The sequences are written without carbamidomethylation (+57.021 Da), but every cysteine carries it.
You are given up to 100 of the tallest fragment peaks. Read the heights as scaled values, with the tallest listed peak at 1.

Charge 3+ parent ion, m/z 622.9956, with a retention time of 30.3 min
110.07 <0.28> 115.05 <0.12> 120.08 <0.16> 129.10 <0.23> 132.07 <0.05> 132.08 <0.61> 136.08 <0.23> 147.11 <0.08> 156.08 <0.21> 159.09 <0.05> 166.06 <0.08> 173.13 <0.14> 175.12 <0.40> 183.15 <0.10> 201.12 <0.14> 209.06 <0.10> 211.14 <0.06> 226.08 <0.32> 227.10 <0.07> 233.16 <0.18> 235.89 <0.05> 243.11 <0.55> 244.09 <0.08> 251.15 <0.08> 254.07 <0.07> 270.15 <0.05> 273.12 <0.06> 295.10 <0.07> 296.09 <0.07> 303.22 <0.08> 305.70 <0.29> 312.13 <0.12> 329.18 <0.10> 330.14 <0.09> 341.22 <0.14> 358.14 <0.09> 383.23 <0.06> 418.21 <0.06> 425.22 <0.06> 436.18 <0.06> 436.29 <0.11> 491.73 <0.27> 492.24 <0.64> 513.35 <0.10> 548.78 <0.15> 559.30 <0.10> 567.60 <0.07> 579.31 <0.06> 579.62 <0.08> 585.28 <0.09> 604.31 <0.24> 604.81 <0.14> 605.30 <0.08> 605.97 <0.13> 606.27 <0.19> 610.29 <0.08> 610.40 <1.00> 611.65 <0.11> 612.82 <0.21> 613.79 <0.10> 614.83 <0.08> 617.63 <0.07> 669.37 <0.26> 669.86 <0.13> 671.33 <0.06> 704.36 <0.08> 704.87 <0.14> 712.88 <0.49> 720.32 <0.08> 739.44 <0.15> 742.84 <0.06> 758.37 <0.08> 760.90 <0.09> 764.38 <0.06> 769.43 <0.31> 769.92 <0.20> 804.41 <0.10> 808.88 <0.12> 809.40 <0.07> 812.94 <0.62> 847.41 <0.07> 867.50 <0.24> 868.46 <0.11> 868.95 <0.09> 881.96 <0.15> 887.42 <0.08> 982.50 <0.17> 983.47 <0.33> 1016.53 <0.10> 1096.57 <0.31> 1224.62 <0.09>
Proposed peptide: NQSLSLQNDQEPPLKR
Confidence in the match: near certain
Modifications: none
Monoisotopic mass: 1865.9595 Da
Precursor mass error: +2.9 ppm
Matched intensity: 50%
Source protein: tRNA (guanine(37)-N(1))-methyltransferase (Trmt5, Q9D0C4)
Location: 469-484
Protein's organism: Mus musculus
Order taken from the database: N1-Q2, N8-D9, P13-L14
Labelled peaks:
y1 175.12
y2 303.22
y4 513.35
y5 610.40
y5²⁺ 305.70
y6 739.44
y7 867.50
y9 1096.57
y9²⁺ 548.78
y10 1224.62
y10²⁺ 612.82
y11²⁺ 669.37
y12²⁺ 712.88
y13²⁺ 769.43
y14²⁺ 812.94
b2 243.11
b3 330.14
y10-NH3²⁺ 604.31
y12-NH3²⁺ 704.36
y13-NH3²⁺ 760.90
y14-NH3²⁺ 804.41
y15-NH3²⁺ 868.46
b2-NH3 226.08
b3-H2O 312.13
b4-H2O 425.22
int(SL-CO) 173.13
int(PL-CO) 183.15
int(SL) 201.12
int(PL) 211.14
int(EP) 227.10
int(DQ) 244.09
int(QSL) 329.18
int(QND) 358.14
int(PPLK) 436.29

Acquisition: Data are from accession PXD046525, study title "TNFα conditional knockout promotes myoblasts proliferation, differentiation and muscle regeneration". Sample species: Mus musculus. Sample details: material: primary myoblasts; genotype: floxed control (Tnf flox); time: 2 days differentiation; extract: cytoplasmic protein fraction. The peptides come from proteins digested with trypsin. Mass spectrometer: Orbitrap Exploris 480. Fragmentation method: HCD.